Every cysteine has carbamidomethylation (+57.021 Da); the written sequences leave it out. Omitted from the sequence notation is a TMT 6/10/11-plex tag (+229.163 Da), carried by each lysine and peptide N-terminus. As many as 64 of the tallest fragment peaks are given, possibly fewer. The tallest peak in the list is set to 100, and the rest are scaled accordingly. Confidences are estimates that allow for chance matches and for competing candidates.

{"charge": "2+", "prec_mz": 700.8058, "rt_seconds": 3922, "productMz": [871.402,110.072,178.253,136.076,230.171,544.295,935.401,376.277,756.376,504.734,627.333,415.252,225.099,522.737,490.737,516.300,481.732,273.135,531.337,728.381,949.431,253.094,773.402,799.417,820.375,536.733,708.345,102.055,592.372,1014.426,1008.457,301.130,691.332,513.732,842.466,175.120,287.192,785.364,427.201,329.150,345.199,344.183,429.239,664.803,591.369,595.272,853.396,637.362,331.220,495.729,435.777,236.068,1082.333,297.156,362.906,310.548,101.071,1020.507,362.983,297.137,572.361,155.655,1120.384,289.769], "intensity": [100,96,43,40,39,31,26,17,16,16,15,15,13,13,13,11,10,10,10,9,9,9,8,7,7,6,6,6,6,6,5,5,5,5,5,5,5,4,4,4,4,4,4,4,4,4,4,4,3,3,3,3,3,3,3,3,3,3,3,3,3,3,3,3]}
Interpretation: GQEM(ox)EDHYF, 0.99
Chemical formula: C58[13C]4H86N13[15N]O21S | Species: Desulfitobacterium hafniense | Specificity: one end was not made by the enzyme
Fragment annotation:
- 871.40: b6-CH4SO
- 110.07: immonium H
- 136.08: immonium Y
- 230.17: whole tag
- 544.30: b3
- 935.40: b6
- 756.38: b5-CH4SO
- 627.33: b4-CH4SO
- 415.25: b2
- 516.30: a3
- 820.38: b5
- 536.73: b7(2+)
- 102.06: immonium E
- 1008.46: b7-CH4SO
- 691.33: b4
- 287.19: b1
- 329.15: y2
- 101.07: immonium Q

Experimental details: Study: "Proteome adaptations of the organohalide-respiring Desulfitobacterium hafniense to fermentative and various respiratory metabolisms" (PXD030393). In terms of species, the sample is from Desulfitobacterium hafniense DCB-2. The sample: strain: DCB-2; material: cells; extract: OFF-Gel peptide fraction; fraction: 01. Enzymatic digestion was performed using trypsin. These are HCD spectra acquired on Orbitrap Fusion Lumos.